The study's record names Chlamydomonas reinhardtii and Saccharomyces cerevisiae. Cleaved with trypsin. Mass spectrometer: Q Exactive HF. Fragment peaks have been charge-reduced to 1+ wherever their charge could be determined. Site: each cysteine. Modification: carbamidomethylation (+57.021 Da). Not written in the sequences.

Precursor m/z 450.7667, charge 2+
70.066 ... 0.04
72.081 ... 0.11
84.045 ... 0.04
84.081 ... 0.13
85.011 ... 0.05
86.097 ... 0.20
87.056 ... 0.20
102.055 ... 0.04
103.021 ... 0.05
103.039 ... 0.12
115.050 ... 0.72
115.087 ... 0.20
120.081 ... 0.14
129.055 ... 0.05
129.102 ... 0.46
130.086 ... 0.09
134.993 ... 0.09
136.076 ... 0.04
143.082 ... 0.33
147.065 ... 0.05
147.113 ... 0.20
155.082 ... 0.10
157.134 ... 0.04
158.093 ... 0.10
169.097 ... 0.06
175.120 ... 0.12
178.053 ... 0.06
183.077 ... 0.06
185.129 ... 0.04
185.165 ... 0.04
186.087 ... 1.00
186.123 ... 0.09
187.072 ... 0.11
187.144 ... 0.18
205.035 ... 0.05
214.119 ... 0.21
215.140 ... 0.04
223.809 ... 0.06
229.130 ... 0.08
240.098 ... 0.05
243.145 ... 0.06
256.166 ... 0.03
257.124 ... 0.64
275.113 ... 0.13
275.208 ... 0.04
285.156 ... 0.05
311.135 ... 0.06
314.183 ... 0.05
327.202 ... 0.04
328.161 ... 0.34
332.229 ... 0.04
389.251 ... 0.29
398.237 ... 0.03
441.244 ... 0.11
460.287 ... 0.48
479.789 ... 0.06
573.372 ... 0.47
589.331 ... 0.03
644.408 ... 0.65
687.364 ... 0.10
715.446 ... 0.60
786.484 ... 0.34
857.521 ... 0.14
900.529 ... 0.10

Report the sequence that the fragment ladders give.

The 2+ precursor at m/z 450.7667 corresponds to a neutral mass of 899.519 Da.

y series, C-terminal residue first, counted from water plus a proton (19.018):
y1 147.113: +128.095 = K
y2 275.208: +128.095 = K
y3 332.229: +57.021 = G
y4 389.251: +57.022 = G
y5 460.287: +71.036 = A
y6 573.372: +113.085 = L/I
y7 644.408: +71.036 = A
y8 715.446: +71.038 = A
y9 786.484: +71.038 = A
From the final y ion to the whole peptide (MH+): 114.04 = a mass that would fit N, or G + G

Beginning at a proton (1.007), read the b ions from the N-terminus:
b 115.050: +114.043 = a mass that would fit N, or G + G
b 186.087: +71.037 = A
b 257.124: +71.037 = A
b 328.161: +71.037 = A
b 441.244: +113.083 = L/I

Together the steps give {114.043}AAALAGGKK, with each open stretch written as its mass. L is written for L/I.

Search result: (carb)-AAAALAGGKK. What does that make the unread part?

(carb)-A weighs 114.043, for the gap of 114.043.
Peptide mass: 899.519 Da (calculated).

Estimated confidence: 85%
Fragment annotation: imm(K-NH3) (84.081), imm(L/I) (86.097), a1 (87.056), b1 (115.050), internal-AA-CO (115.087), y1-H2O (129.102), y1-NH3 (130.086), internal-AA (143.082), y1 (147.113), internal-AL-CO (157.134), a2 (158.093), internal-AL (185.129), b2 (186.087), internal-GK (186.123), internal-AAA (214.119), a3 (229.130), internal-GGK (243.145), internal-AAL (256.166), b3 (257.124), y2 (275.208), internal-AGGK (314.183), internal-AAAL (327.202), b4 (328.161), y3 (332.229), y4 (389.251), b5 (441.244), y5 (460.287), y6 (573.372), y7 (644.408), y8 (715.446), y9 (786.484), precursor (900.529)